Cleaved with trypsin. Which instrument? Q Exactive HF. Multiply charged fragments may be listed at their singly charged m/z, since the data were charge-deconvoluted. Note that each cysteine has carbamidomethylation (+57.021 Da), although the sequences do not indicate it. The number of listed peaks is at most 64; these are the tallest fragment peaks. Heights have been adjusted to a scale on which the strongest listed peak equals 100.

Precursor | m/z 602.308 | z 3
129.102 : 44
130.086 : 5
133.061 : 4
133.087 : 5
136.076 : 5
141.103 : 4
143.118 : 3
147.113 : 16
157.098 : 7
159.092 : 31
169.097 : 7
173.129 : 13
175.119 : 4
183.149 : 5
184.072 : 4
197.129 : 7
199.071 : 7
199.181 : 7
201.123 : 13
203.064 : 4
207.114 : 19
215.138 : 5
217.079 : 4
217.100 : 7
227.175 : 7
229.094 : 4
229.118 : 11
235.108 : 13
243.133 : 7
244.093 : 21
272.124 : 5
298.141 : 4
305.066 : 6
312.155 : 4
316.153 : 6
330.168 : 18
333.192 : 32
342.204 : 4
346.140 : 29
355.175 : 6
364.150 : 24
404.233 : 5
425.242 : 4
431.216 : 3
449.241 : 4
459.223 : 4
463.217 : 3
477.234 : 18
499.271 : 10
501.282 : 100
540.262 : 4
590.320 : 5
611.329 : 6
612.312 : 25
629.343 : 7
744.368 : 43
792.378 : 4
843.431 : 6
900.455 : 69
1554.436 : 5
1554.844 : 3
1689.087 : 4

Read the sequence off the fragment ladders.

A neutral mass of 1803.902 Da follows from the precursor at m/z 602.308 with charge 3+.

We read the y series from the C-terminus, starting from water plus a proton (19.018):
y1 147.113: +128.095 = K
y2 333.192: +186.079 = W
y3 404.233: +71.041 = A
y4 501.282: +97.049 = P
y5 629.343: +128.061 = Q
y6 744.368: +115.025 = D
y7 843.431: +99.063 = V
y8 900.455: +57.024 = G
Delta (MH+ - last y): 904.45 = residues left unassigned

Beginning at a proton (1.007), read the b ions from the N-terminus:
b2 235.108: +234.101 = a mass that would fit A + Y, or F + S, or H + P
b3 364.150: +129.042 = E
b4 477.234: +113.084 = L/I
b5 590.320: +113.086 = L/I
b7 792.378: +202.058 = a mass that would fit A + M, or D + S

From b 792.378, y 900.455 and the neutral mass: 113.08 = L/I

Sequence with mass gaps: {234.101}ELL{202.058}LGVDQPAWK. Mass does not tell L from I, so L stands for either.

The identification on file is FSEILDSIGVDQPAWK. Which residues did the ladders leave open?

The gap of 234.101 is FS, calculated 234.100.
The gap of 202.058 is DS, calculated 202.059.
Peptide mass: 1803.904 Da (calculated).

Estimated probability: 99%
Fragment annotation: 129.102 -> y1-H2O | 130.086 -> y1-NH3 | 141.103 -> PA-CO internal | 147.113 -> y1 | 157.098 -> GV internal | 159.092 -> imm(W) | 169.097 -> PA internal | 173.129 -> SI-CO internal | 199.181 -> IL-CO internal | 201.123 -> SI internal | 207.114 -> a2 | 215.138 -> EI-CO internal | 217.100 -> b2-H2O | 227.175 -> IL internal | 229.118 -> LD internal | 235.108 -> b2 | 243.133 -> EI internal | 244.093 -> DQ internal | 272.124 -> GVD internal | 298.141 -> LDS-H2O internal | 312.155 -> SEI-H2O internal | 316.153 -> LDS internal | 330.168 -> SEI internal | 333.192 -> y2 | 342.204 -> ILD internal | 346.140 -> b3-H2O | 355.175 -> PAW internal | 364.150 -> b3 | 404.233 -> y3 | 449.241 -> a4 | 459.223 -> b4-H2O | 477.234 -> b4 | 501.282 -> y4 | 590.320 -> b5 | 612.312 -> y5-NH3 | 629.343 -> y5 | 744.368 -> y6 | 792.378 -> b7 | 843.431 -> y7 | 900.455 -> y8